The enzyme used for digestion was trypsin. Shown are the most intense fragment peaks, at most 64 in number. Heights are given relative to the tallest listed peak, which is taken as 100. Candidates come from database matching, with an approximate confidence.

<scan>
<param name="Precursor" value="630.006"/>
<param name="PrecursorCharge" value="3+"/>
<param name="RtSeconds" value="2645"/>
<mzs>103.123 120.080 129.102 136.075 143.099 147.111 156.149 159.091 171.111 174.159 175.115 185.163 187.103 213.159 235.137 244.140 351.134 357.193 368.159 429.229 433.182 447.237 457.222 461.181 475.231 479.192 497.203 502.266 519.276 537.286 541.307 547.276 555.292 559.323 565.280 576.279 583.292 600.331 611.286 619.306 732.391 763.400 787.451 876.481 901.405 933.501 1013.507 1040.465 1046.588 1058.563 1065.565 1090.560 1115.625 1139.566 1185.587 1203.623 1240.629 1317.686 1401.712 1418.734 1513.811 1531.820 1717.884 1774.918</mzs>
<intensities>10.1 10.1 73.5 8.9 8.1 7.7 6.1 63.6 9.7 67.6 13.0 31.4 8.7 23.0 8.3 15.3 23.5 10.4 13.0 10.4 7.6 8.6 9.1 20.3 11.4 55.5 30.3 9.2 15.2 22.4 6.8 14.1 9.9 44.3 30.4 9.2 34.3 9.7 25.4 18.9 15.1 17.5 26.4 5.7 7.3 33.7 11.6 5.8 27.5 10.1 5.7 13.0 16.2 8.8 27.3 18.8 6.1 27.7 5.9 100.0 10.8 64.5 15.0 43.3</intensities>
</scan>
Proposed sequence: LGWLTNLSTDTGANLRR
Probability: 99%
Calculated monoisotopic mass: 1886.9963 Da
Cleavages seen: 8 of 16
Measured neutral mass: 1886.996 Da
What each peak is: 1418.73 [y(13)], 1531.82 [y(14)], 159.09 [imm(W)], 1774.92 [y(16)], 1317.69 [y(12)], 1185.59 [b(11)-NH3], 787.45 [y(7)], 1717.88 [y(15)], 1090.56 [y(10)], 1513.81 [y(14)-H2O], 357.19 [b(3)], 171.11 [b(2)], 502.27 [y(9)^2+], 1401.71 [y(13)-NH3]